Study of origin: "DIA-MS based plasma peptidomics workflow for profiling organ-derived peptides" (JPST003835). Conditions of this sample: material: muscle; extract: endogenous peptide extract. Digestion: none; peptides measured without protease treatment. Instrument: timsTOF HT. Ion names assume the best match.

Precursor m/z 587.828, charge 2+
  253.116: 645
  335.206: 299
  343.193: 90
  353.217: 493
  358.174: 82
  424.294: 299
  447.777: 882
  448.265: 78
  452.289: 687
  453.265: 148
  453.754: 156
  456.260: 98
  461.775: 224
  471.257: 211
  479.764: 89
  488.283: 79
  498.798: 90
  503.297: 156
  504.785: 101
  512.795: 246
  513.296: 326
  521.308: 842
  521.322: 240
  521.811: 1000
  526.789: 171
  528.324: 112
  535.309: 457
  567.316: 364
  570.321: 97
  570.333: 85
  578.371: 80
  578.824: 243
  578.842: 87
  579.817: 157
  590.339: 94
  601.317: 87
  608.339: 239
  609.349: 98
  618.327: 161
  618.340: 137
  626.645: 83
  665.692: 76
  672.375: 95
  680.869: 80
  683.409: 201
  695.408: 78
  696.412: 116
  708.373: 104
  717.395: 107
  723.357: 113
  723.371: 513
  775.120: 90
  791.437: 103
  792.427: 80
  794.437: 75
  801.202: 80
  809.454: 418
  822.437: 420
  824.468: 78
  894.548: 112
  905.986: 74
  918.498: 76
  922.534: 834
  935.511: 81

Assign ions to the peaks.
253.116 (y(2)), 335.206 (b(3)-H2O), 353.217 (b(3)), 358.174 (int DKN), 424.294 (a(4)), 452.289 (b(4)), 453.265 (b(8)-NH3^2+), 461.775 (b(8)^2+), 471.257 (int DKNI), 503.297 (int KNIF), 526.789 (b(9)-NH3^2+), 535.309 (b(9)^2+), 567.316 (b(5)), 578.824 (precursor-H2O^2+), 590.339 (y(5)-H2O), 608.339 (y(5)), 695.408 (b(6)), 723.371 (y(6)), 791.437 (b(7)-H2O), 792.427 (b(7)-NH3), 809.454 (b(7)), 822.437 (y(7)), 894.548 (a(8)), 918.498 (y(8)-NH3), 922.534 (b(8)), 935.511 (y(8))

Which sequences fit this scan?
[-17.0265]-QKLVDKNIFS (confident, 99%)